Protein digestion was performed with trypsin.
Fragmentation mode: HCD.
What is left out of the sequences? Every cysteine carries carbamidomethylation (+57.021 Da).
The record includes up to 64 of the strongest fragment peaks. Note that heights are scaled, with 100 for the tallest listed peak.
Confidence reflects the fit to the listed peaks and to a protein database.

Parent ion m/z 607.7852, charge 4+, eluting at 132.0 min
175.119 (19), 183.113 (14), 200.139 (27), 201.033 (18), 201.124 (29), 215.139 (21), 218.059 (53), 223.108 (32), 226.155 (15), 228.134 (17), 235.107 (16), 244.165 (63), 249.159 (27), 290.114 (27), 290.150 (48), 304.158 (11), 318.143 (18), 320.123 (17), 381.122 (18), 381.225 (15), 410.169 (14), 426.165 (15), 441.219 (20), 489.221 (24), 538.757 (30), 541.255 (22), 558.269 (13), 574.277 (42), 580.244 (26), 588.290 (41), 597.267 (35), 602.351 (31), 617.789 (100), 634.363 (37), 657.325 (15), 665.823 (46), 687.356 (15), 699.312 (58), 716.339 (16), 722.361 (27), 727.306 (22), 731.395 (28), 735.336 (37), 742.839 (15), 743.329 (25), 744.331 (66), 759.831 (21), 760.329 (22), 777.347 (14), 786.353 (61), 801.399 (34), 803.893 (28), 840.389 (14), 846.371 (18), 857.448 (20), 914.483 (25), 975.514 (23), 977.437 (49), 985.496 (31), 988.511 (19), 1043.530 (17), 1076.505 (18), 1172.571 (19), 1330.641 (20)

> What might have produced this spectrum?
[+43.0058]-KYFDFLSSYSAVNQGHCHPK (confidence 0.99)

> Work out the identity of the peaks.
ion	m/z
y11 2+	617.789
b5	744.331
y2	244.165
y14 2+	786.353
y8	977.437
y10 2+	574.277
y6	735.336
b4	597.267
y9 2+	538.757
internal LS	201.124
b4-NH3	580.244
y8 2+	489.221
b5-NH3	727.306
y4	541.255
b2-NH3	318.143
y9	1076.505
y7-NH3	846.371
a5	716.339
y3	381.225
y13 2+	742.839
y2-H2O	226.155
internal YFD	426.165
y14-H2O 2+	777.347
b6-NH3	840.389
internal LS-H2O	183.113
internal FDF	410.169